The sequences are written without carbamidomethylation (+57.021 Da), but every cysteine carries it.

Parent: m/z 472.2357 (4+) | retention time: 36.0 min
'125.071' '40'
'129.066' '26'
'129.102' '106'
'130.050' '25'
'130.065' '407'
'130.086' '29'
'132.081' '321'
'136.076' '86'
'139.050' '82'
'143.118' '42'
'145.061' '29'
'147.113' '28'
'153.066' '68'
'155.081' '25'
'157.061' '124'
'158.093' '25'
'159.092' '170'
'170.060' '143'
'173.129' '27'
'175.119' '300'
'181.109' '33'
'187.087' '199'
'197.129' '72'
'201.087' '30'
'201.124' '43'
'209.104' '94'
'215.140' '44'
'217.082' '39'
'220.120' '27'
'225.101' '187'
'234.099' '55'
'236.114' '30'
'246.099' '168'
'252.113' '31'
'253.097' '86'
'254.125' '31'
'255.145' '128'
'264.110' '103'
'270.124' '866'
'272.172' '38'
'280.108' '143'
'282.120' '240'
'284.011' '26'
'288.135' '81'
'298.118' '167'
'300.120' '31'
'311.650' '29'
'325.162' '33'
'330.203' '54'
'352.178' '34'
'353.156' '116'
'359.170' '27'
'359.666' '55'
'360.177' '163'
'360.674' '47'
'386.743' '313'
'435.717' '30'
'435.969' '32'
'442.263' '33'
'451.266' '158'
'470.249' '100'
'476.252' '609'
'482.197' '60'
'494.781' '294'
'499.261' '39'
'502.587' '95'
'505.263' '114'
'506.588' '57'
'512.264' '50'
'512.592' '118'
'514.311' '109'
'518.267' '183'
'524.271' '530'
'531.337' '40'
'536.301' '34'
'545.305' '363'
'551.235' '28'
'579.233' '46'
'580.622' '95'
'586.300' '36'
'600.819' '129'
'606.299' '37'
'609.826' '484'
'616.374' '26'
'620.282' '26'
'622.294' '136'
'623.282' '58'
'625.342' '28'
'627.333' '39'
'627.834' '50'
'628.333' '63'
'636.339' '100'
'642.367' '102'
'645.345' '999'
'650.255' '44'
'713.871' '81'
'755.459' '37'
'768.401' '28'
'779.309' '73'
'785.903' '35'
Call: EWGSHAQ[+0.9840]TSQ[+0.9840]IQSIRR (0.99)
Formula: C79H124N26O28; Matched intensity: 55%; Bond coverage: 13 of 15; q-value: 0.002; Source protein: Beta-crystallin A3 (CRYBA1, P05813); Taxon: Homo sapiens; Order not fixed by the main ion series: S13-R15
Fragment annotation: [(145.061, "internal GS"), (158.093, "y1-NH3"), (159.092, "imm. W"), (173.129, "internal SI-CO"), (175.119, "y1"), (181.109, "internal HA-CO"), (201.087, "internal AQ[+0.9840]"), (201.124, "internal SI"), (209.104, "internal HA"), (217.082, "internal SQ[+0.9840]"), (225.101, "internal SH"), (264.110, "internal GSH-H2O"), (282.120, "internal GSH"), (288.135, "a2"), (298.118, "b2-H2O"), (330.203, "y5++"), (353.156, "internal GSHA"), (386.743, "y6++"), (442.263, "y7-H2O++"), (451.266, "y7++"), (476.252, "y12+++"), (494.781, "y8++"), (505.263, "y13+++"), (514.311, "y4-NH3"), (524.271, "y14+++"), (531.337, "y4"), (536.301, "y9-H2O++"), (545.305, "y9++"), (579.233, "b5-H2O"), (586.300, "y15+++"), (600.819, "y10-H2O++"), (609.826, "y10++"), (636.339, "y11-H2O++"), (642.367, "y5-NH3"), (645.345, "y11++"), (713.871, "y12++"), (755.459, "y6-NH3"), (779.309, "b7-H2O"), (785.903, "y14++")]

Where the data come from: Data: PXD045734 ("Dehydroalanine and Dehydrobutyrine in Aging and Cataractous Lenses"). The biological material was derived from Homo sapiens. Sample details: material: lens fiber cells; extract: urea-insoluble fraction; lens region: inner nucleus. The enzyme used for digestion was trypsin. Spectra from Q Exactive, fragmentation method HCD.